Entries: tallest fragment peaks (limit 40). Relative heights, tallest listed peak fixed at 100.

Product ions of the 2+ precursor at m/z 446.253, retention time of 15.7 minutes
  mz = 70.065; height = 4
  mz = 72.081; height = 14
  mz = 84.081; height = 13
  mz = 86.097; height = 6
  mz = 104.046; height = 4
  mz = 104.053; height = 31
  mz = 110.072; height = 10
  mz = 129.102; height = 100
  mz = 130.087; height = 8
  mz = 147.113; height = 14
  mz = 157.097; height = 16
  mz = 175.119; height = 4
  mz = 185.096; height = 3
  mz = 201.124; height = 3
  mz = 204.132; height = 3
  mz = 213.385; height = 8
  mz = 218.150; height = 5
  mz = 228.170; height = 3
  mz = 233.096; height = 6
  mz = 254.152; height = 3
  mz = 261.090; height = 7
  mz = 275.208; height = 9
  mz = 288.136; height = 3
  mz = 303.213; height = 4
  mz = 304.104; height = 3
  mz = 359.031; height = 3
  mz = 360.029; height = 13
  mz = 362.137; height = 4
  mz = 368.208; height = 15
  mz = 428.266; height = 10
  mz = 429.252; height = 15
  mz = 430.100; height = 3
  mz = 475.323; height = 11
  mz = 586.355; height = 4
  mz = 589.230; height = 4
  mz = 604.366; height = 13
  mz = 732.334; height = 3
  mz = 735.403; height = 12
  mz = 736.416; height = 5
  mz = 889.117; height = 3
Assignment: GVMETVKK (0.99)
Molecular formula: C38H70N10O12S
Calculated mass: 890.4895 Da
Explained intensity: 71%
Bonds covered: 5 of 7
Order taken from the database: G1-V2, T5-V6
Fragment matches:
imm(V)	72.081
imm(K-NH3)	84.081
imm(M)	104.053
a2	129.102
y1-NH3	130.087
y1	147.113
b2	157.097
TV internal	201.124
VK internal	228.170
ME-CO internal	233.096
ME internal	261.090
y2	275.208
b3	288.136
MET internal	362.137
y6(2+)	368.208
y4	475.323
y5-H2O	586.355
y5	604.366
y6	735.403

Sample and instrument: Species of origin: Maribacter sp. MAR_2009_72. Sample conditions: strain: MAR_2009_72 (DSM 29384); material: cells; medium: HaHa_100V with 0.3 g/L casamino acids; treatment: galactose; dose: 2 g/L; time: harvest at OD600 0.25. Enzyme: trypsin. MS/MS on Q Exactive HF, fragmentation by HCD.